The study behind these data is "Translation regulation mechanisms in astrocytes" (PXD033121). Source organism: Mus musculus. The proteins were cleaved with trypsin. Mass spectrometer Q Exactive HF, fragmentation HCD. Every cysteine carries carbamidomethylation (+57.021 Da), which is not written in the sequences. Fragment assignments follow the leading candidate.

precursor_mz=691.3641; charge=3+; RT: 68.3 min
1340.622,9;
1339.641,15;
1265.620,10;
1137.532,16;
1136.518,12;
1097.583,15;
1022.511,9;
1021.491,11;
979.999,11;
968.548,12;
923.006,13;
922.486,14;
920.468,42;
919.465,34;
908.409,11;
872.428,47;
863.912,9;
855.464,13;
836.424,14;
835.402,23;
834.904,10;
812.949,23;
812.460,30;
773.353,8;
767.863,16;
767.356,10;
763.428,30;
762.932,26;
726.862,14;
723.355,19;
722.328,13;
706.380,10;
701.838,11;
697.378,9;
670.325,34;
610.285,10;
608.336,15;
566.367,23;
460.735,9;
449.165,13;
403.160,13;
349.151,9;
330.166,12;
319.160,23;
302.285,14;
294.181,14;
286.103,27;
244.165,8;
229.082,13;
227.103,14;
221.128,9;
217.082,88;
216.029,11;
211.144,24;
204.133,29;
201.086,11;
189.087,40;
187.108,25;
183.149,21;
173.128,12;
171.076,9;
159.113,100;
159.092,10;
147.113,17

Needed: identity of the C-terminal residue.
Lysine, symbol K.

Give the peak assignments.
147.113 y1, 855.464 y6, 968.548 y7, 1097.583 y8, 706.380 y11^2, 762.932 y12^2, 812.460 y13^2, 922.486 y15^2, 979.999 y16^2, 229.082 b2, 286.103 b3, 449.165 b4, 697.378 y11-H2O^2, 201.086 a2, 763.428 y12^2 M+1

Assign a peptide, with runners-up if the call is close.
[Acetyl]-ADGYVLEGKELEFYLRK [fairly high]